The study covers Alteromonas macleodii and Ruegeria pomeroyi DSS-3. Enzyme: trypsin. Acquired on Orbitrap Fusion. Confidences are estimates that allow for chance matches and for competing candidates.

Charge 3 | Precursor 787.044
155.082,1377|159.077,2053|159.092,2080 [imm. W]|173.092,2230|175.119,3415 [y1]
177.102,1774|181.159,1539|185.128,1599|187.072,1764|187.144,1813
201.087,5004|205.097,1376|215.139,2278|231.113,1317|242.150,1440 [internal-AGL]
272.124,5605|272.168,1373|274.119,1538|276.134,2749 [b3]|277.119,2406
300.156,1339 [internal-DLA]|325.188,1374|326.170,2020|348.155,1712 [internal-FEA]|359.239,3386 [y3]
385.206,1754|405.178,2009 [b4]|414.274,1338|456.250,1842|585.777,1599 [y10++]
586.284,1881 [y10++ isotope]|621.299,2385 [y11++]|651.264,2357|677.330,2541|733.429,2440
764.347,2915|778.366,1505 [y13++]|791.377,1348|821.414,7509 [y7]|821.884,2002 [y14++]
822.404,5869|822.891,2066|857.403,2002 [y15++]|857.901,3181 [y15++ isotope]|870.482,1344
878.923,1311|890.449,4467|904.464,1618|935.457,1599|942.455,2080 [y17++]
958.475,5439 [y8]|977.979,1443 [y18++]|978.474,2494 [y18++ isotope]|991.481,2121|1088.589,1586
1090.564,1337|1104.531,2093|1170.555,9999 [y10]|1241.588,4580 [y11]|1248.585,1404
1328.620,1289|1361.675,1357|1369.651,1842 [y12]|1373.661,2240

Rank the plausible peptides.
AGFEAGLASWQAPDHPYSDLAR
How sure: high, 99%
Probably co-isolated: AEALALKDALANGSYHAFTGPLK, 3+, precursor 786.75. Ions: 201.087 b2, 272.124 b3, 385.206 b4, 414.274 y4, 733.429 y7, 870.482 y8